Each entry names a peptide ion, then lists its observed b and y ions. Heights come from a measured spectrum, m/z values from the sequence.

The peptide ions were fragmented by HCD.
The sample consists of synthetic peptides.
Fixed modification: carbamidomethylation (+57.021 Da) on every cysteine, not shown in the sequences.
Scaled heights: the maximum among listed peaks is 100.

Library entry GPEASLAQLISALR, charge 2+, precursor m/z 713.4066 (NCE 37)
155.081 77 b(2)
175.119 30 y(1)
284.124 67 b(3)
288.203 7 y(2)
355.161 18 b(4)
359.240 11 y(3)
442.193 8 b(5)
446.272 39 y(4)
555.277 4 b(6)
559.356 32 y(5)
626.314 2 b(7)
672.440 34 y(6)
684.896 1 y(13)²⁺
754.373 1 b(8)
800.499 51 y(7)
867.457 1 b(9)
871.536 100 y(8)
984.620 45 y(9)
1071.652 68 y(10)
1142.689 36 y(11)
1271.732 15 y(12)

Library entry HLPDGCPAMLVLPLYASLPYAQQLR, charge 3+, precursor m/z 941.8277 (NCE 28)
175.119 3 y(1)
438.240 5 y(7)²⁺
490.210 12 b(9)²⁺
544.320 3 y(4)
546.752 19 b(10)²⁺
596.286 23 b(11)²⁺
615.357 4 y(5)
652.828 15 b(12)²⁺
680.282 4 b(6)
701.354 8 b(13)²⁺
757.897 6 b(14)²⁺
816.959 3 y(14)²⁺
839.428 7 b(15)²⁺
875.473 100 y(7)
979.412 8 b(9)
988.556 8 y(17)²⁺
988.557 8 y(8)
1075.589 17 y(9)
1092.496 10 b(10)
1146.627 12 y(10)
1191.565 21 b(11)
1304.649 38 b(12)
1309.690 8 y(11)
1519.827 18 y(13)

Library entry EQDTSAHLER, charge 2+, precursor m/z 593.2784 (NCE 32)
175.119 37 y(1)
304.162 25 y(2)
356.690 17 y(6)²⁺
407.214 24 y(7)²⁺
417.246 39 y(3)
554.305 59 y(4)
625.342 48 y(5)
712.374 85 y(6)
813.421 37 y(7)
928.448 100 y(8)

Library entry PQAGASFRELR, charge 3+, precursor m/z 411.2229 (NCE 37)
175.119 85 y(1)
226.119 28 b(2)
287.177 2 y(4)²⁺
288.203 100 y(2)
297.156 2 b(3)
354.177 2 b(4)
360.711 7 y(5)²⁺
404.227 8 y(6)²⁺
417.246 22 y(3)
439.746 4 y(7)²⁺
468.257 27 y(8)²⁺
503.775 63 y(9)²⁺
529.275 4 b(10)²⁺
567.804 37 y(10)²⁺
807.447 2 y(6)
815.416 2 b(8)
878.484 1 y(7)
935.506 4 y(8)
1006.543 2 y(9)

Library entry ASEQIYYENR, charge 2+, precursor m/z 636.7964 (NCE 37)
159.076 10 b(2)
175.119 15 y(1)
288.119 6 b(3)
289.162 33 y(2)
372.669 1 y(5)²⁺
416.178 10 b(4)
418.204 15 y(3)
493.241 1 y(7)²⁺
529.262 2 b(5)
581.268 42 y(4)
744.331 100 y(5)
857.415 45 y(6)
985.474 16 y(7)
1098.474 1 b(9)
1114.516 5 y(8)
1201.548 1 y(9)

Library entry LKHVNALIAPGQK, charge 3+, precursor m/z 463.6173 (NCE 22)
147.113 12 y(1)
215.126 12 y(4)²⁺
250.645 17 y(5)²⁺
296.682 5 b(5)²⁺
307.187 7 y(6)²⁺
332.200 18 b(6)²⁺
363.729 5 y(7)²⁺
388.742 100 b(7)²⁺
429.246 90 y(4)
445.285 45 b(8)²⁺
480.803 31 b(9)²⁺
500.283 83 y(5)
574.333 9 y(11)²⁺
613.367 83 y(6)
638.380 6 y(12)²⁺
663.394 12 b(6)
726.451 8 y(7)
776.478 26 b(7)
889.562 4 b(8)
960.599 6 b(9)

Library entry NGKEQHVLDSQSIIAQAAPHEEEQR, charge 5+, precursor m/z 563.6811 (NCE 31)
175.119 17 y(1)
303.178 15 y(2)
397.201 7 b(7)²⁺
414.186 19 y(6)²⁺
432.220 9 y(3)
462.712 57 y(7)²⁺
498.231 27 y(8)²⁺
511.257 22 b(9)²⁺
533.749 31 y(9)²⁺
557.268 7 b(5)
561.263 20 y(4)
597.779 29 y(10)²⁺
618.802 30 b(11)²⁺
633.297 100 y(11)²⁺
662.318 83 b(12)²⁺
689.839 62 y(12)²⁺
718.860 21 b(13)²⁺
775.402 7 b(14)²⁺
793.395 9 b(7)
827.364 8 y(6)
924.417 79 y(7)
995.454 14 y(8)
1066.491 15 y(9)

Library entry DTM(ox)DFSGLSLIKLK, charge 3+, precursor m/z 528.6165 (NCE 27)
147.113 8 y(1)
217.082 24 b(2)
251.192 1 y(4)²⁺
260.197 9 y(2)
307.734 6 y(5)²⁺
351.250 22 y(6)²⁺
364.117 6 b(3)
388.292 12 y(3)
407.792 4 y(7)²⁺
436.302 6 y(8)²⁺
479.144 6 b(4)
479.818 22 y(9)²⁺
501.376 31 y(4)
553.353 21 y(10)²⁺
610.866 71 y(11)²⁺
614.460 17 y(5)
626.213 4 b(5)
684.384 100 y(12)²⁺
701.492 46 y(6)
713.245 2 b(6)
734.908 2 y(13)²⁺
770.266 10 b(7)
814.576 3 y(7)
871.598 9 y(8)
883.350 3 b(8)
958.630 10 y(9)
970.382 2 b(9)
1105.698 2 y(10)

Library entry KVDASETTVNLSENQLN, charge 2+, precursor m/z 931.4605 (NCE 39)
133.061 100 y(1)
228.171 18 b(2)
246.145 51 y(2)
343.198 45 b(3)
374.203 7 y(3)
414.235 29 b(4)
416.706 4 b(8)²⁺
466.240 6 b(9)²⁺
488.246 5 y(4)
501.267 22 b(5)
523.262 4 b(10)²⁺
579.804 21 b(11)²⁺
630.309 36 b(6)
704.321 6 y(6)
731.357 34 b(7)
832.405 55 b(8)
931.473 68 b(9)
1045.516 63 b(10)
1158.600 16 b(11)
1245.632 4 b(12)

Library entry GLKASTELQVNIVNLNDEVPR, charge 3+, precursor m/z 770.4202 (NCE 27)
175.119 8 y(1)
186.124 6 y(3)²⁺
272.172 37 y(2)
371.240 10 y(3)
464.759 16 b(9)²⁺
478.743 7 y(8)²⁺
500.283 16 y(4)
514.293 14 b(10)²⁺
571.314 15 b(11)²⁺
615.310 21 y(5)
627.856 26 b(12)²⁺
687.367 27 b(7)
729.353 53 y(6)
842.437 21 y(7)
928.510 27 b(9)
956.480 100 y(8)
1027.578 20 b(10)
1055.548 76 y(9)
1141.621 24 b(11)
1168.632 18 y(10)
1282.675 26 y(11)

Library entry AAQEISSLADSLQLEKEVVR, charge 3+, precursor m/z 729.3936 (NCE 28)
143.081 10 b(2)
175.119 7 y(1)
271.140 15 b(3)
373.256 3 y(3)
400.183 23 b(4)
513.267 9 b(5)
557.335 9 y(9)²⁺
600.299 6 b(6)
600.851 8 y(10)²⁺
658.364 10 y(11)²⁺
693.883 27 y(12)²⁺
750.425 14 y(13)²⁺
793.941 25 y(14)²⁺
837.457 100 y(15)²⁺
872.520 4 y(7)
893.999 44 y(16)²⁺
958.520 36 y(17)²⁺
986.479 5 b(10)
1000.579 5 y(8)
1022.550 7 y(18)²⁺

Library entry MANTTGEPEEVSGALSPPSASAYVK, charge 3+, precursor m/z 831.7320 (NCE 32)
147.113 15 y(1)
203.085 8 b(2)
246.181 9 y(2)
284.160 8 y(5)²⁺
317.128 5 b(3)
411.721 5 y(8)²⁺
418.175 11 b(4)
460.248 42 y(9)²⁺
519.223 5 b(5)
567.314 8 y(5)
705.287 13 b(7)
725.383 5 y(7)
822.436 37 y(8)
919.488 100 y(9)
1006.520 46 y(10)
1060.425 13 b(10)
1119.604 5 y(11)
1159.494 7 b(11)
1334.695 10 y(14)
1374.584 6 b(14)

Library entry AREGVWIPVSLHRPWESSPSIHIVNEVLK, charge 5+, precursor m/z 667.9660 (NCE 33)
147.113 20 y(1)
228.146 1 b(2)
260.197 15 y(2)
350.182 14 b(6)²⁺
359.265 4 y(3)
406.724 4 b(7)²⁺
414.210 3 b(4)
455.251 2 b(8)²⁺
476.285 19 y(8)²⁺
488.308 1 y(4)
513.278 30 b(5)
532.827 1 y(9)²⁺
602.351 6 y(5)
624.869 11 y(11)²⁺
664.362 3 y(17)³⁺
673.372 2 b(12)²⁺
699.357 100 b(6)
701.419 15 y(6)
710.048 5 y(18)³⁺
711.901 2 y(13)²⁺
747.743 3 y(19)³⁺
776.422 1 y(14)²⁺
776.753 22 y(20)³⁺
809.776 7 y(21)³⁺
812.441 35 b(7)
814.503 14 y(7)
842.127 34 y(22)³⁺
909.494 2 b(8)
917.989 2 y(16)²⁺
951.562 10 y(8)
1064.568 3 y(18)²⁺
1151.678 1 y(10)
1164.627 5 y(20)²⁺
1248.731 3 y(11)